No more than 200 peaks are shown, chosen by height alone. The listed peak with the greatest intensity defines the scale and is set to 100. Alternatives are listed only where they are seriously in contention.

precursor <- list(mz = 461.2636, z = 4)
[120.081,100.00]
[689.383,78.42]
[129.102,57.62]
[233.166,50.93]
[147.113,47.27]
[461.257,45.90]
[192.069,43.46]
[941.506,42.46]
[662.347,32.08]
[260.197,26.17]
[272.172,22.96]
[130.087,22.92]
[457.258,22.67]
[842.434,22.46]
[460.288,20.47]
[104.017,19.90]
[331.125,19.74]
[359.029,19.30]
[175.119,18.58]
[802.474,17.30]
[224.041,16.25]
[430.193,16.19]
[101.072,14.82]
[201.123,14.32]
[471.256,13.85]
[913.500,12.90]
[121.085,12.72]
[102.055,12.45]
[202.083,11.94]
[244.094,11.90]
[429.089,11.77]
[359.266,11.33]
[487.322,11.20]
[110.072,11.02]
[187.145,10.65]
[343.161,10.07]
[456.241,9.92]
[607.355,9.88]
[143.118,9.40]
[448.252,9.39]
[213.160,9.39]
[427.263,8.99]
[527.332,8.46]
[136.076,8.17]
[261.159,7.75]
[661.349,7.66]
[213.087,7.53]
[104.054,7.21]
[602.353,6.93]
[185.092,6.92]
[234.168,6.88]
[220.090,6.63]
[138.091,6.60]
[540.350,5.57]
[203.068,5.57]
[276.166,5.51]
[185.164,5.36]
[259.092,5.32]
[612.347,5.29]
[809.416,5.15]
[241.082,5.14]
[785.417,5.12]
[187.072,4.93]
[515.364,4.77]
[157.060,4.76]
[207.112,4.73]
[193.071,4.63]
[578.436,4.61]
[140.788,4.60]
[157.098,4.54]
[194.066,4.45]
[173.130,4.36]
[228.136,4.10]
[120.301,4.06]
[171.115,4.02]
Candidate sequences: {"RKIEEEGVVLSDQVLK": "99%"}
Modifications: none
Monoisotopic mass: 1841.0258 Da
Intensity explained: 38%
Organism: Bacillus subtilis
Residues whose order the peaks leave open: R1-E4
Peak labels: imm Q (101.072); imm E (102.055); y1-H2O (129.102); y1-NH3 (130.087); y1 (147.113); y2 (260.197); SDQ internal (331.125); DQV internal (343.161); y3 (359.266); SDQV internal (430.193); b8^2+ (471.256); y4 (487.322); b4 (527.332); y5 (602.353); y6 (689.383); b6 (785.417); y7 (802.474); b7 (842.434); b8 (941.506)

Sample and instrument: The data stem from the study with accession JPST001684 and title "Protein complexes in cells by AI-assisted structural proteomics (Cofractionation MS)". Species sampled: Bacillus subtilis subsp. subtilis str. 168. Sample details: strain: 168. Proteins were proteolysed with trypsin. The peptides were measured on Q Exactive.